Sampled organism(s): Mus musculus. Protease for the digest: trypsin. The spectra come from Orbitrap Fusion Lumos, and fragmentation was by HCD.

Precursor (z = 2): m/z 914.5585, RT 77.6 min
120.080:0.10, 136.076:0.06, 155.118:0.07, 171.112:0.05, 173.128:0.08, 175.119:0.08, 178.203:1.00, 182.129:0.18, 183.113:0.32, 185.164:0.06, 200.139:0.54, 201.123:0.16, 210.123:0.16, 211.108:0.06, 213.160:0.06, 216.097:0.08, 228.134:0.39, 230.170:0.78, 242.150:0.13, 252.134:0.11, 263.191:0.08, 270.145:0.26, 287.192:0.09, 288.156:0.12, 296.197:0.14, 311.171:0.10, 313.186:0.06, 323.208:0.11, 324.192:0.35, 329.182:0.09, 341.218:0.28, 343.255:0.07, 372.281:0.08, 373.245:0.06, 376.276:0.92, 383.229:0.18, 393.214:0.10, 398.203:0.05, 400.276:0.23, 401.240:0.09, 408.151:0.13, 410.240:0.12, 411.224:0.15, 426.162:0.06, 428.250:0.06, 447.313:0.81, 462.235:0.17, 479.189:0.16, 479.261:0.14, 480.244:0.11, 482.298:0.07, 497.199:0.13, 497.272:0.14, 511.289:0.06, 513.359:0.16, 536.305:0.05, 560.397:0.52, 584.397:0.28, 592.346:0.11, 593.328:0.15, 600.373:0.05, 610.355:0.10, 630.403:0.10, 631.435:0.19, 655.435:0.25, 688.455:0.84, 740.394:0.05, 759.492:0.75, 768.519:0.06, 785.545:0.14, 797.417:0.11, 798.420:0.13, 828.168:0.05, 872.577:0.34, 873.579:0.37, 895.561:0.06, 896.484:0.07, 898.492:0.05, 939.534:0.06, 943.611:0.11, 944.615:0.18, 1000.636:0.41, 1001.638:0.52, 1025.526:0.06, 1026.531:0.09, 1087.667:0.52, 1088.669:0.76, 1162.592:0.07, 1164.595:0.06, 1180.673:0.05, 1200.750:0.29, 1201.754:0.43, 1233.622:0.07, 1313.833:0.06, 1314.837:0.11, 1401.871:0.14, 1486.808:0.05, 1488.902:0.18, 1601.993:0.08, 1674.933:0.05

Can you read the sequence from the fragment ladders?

The precursor appears at m/z 914.5585 with charge 2+; its neutral mass is 1827.102 Da.

Beginning at water plus a proton (19.018), read the y ions from the C-terminus:
y1 376.276: +357.258 = K(+229.16)
y2 447.313: +71.037 = A
y3 560.397: +113.084 = L/I
y4 631.435: +71.038 = A
y5 688.455: +57.020 = G
y6 759.492: +71.037 = A
y7 872.577: +113.085 = L/I
y8 943.611: +71.034 = A
y9 1000.636: +57.025 = G
y10 1087.667: +87.031 = S
y11 1200.750: +113.083 = L/I
y12 1313.833: +113.083 = L/I
Taking the last y ion from MH+ leaves 514.28 = an open gap

Here is the b series, read from the N-terminus and starting from a proton (1.007):
b2 228.134: +227.127 = maybe A + R, or L/I + N, or Q + V; order not shown
b3 341.218: +113.084 = L/I
b4 428.250: +87.032 = S

The complement of y 1313.833 lies 87.03 from b 428.250: S

Sequence with mass gaps: <gap 227.127>LSSLLSGALAGALAK(+229.16). L = Leu or Ile.

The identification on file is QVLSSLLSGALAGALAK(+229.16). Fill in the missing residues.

227.127 = QV (calculated 227.127)
Its calculated mass is 1827.103 Da, and the precursor gives 1827.102.

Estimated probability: 99%
Peaks accounted for: 173.128 [internal LS-CO]; 183.113 [internal LS-H2O]; 185.164 [internal VL-CO]; 200.139 [a2]; 201.123 [internal LS]; 210.123 [b2-H2O]; 211.108 [b2-NH3]; 213.160 [internal VL]; 216.097 [internal SGA]; 228.134 [b2]; 230.170 [cleaved tag]; 242.150 [internal GAL]; 270.145 [internal LSS-H2O]; 288.156 [internal LSS]; 313.186 [internal GALA]; 323.208 [b3-H2O]; 324.192 [b3-NH3]; 329.182 [internal LSGA]; 341.218 [b3]; 376.276 [y1]; 401.240 [internal LSSL]; 410.240 [b4-H2O]; 411.224 [b4-NH3]; 428.250 [b4]; 447.313 [y2]; 497.272 [b5-H2O]; 560.397 [y3]; 610.355 [b6-H2O]; 631.435 [y4]; 688.455 [y5]; 759.492 [y6]; 872.577 [y7]; 873.579 [y7 13C]; 943.611 [y8]; 1000.636 [y9]; 1087.667 [y10]; 1200.750 [y11]; 1313.833 [y12]